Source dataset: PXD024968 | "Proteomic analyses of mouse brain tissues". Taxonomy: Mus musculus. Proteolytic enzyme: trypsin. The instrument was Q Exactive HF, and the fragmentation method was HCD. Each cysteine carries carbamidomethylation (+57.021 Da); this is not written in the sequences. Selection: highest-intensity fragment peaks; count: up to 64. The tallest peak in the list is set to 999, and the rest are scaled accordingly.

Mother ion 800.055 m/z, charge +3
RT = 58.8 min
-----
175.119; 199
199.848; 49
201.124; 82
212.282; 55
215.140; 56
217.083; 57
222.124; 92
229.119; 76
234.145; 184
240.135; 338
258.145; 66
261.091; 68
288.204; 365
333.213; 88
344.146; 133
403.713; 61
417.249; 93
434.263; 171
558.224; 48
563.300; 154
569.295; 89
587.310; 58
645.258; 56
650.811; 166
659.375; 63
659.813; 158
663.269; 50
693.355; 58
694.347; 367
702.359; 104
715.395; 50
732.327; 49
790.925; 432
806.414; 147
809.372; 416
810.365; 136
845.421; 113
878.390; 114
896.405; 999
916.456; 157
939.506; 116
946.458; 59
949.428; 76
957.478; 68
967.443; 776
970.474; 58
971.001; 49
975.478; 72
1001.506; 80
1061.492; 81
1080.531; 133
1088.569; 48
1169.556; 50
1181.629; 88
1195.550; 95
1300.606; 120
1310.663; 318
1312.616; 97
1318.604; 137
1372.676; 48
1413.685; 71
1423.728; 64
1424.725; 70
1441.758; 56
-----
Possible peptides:
- EKSELKMEIDDLASN[Deamidated]METVSK, 99%
Elemental formula: C99H168N24O40S2
Matched intensity: 60%
Bonds covered: 15 of 20
Protein's organism: Mus musculus
Precursor neutral mass: 2397.143 Da
Order not shown by the fragments: E1-K2, S3-L5, M7-E8, S20-K21
Explained peaks:
-----
175.119; 199 (n/a)
199.848; 49 (n/a)
201.124; 82 (internal TV)
212.282; 55 (n/a)
215.140; 56 (n/a)
217.083; 57 (internal SE)
222.124; 92 (n/a)
229.119; 76 (internal ID)
234.145; 184 (y2)
240.135; 338 (b2-H2O)
258.145; 66 (b2)
261.091; 68 (internal ME)
288.204; 365 (n/a)
333.213; 88 (y3)
344.146; 133 (internal IDD)
403.713; 61 (n/a)
417.249; 93 (n/a)
434.263; 171 (y4)
558.224; 48 (n/a)
563.300; 154 (y5)
569.295; 89 (b5-H2O)
587.310; 58 (b5)
645.258; 56 (n/a)
650.811; 166 (b11-H2O(2+))
659.375; 63 (n/a)
659.813; 158 (b11(2+))
663.269; 50 (n/a)
693.355; 58 (n/a)
694.347; 367 (y6)
702.359; 104 (n/a)
715.395; 50 (b6)
732.327; 49 (n/a)
790.925; 432 (n/a)
806.414; 147 (n/a)
809.372; 416 (y7)
810.365; 136 (n/a)
845.421; 113 (n/a)
878.390; 114 (y8-H2O)
896.405; 999 (y8)
916.456; 157 (n/a)
939.506; 116 (n/a)
946.458; 59 (n/a)
949.428; 76 (y9-H2O)
957.478; 68 (b8-H2O)
967.443; 776 (y9)
970.474; 58 (n/a)
971.001; 49 (n/a)
975.478; 72 (b8)
1001.506; 80 (n/a)
1061.492; 81 (n/a)
1080.531; 133 (y10)
1088.569; 48 (b9)
1169.556; 50 (n/a)
1181.629; 88 (n/a)
1195.550; 95 (y11)
1300.606; 120 (b11-H2O)
1310.663; 318 (n/a)
1312.616; 97 (n/a)
1318.604; 137 (b11)
1372.676; 48 (n/a)
1413.685; 71 (b12-H2O)
1423.728; 64 (n/a)
1424.725; 70 (n/a)
1441.758; 56 (n/a)
-----